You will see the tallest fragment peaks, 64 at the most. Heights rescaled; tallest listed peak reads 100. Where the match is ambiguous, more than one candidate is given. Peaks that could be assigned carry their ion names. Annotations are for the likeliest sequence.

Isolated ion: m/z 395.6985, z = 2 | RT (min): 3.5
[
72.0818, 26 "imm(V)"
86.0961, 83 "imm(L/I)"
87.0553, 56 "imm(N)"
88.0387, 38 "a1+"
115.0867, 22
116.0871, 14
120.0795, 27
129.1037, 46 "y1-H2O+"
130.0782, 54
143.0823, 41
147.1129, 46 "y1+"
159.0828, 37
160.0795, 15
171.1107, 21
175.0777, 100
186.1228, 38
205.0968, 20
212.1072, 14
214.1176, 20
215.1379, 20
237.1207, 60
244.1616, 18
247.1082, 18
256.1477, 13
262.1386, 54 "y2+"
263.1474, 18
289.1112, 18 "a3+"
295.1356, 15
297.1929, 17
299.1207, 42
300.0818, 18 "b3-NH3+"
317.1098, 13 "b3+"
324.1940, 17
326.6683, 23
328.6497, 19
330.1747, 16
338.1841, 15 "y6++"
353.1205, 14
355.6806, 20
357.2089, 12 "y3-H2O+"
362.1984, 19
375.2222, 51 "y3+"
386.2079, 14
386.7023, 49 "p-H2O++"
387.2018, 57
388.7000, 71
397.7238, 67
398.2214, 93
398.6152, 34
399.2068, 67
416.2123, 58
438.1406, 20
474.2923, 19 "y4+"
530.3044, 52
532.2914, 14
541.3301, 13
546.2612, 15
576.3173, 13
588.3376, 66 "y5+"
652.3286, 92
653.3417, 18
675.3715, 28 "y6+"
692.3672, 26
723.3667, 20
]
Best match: DSNVLDK (near certain)
Modifications: none; Molecular formula: C32H55N9O14; Theoretical neutral mass: 789.3868 Da; Precursor mass error: -5.6 ppm; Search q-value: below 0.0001; Protein: ATP synthase subunit beta (atpD, Q88BX4); Residues: 194-200; Taxon: Pseudomonas putida; Order not shown by the fragments: none

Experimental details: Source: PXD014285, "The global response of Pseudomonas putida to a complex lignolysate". The sample material stems from Pseudomonas putida KT2440. Sample conditions: strain: KT2440; material: cell pellet; time: 10 hours. Digest: trypsin. The instrument was 6550 iFunnel Q-TOF LC/MS.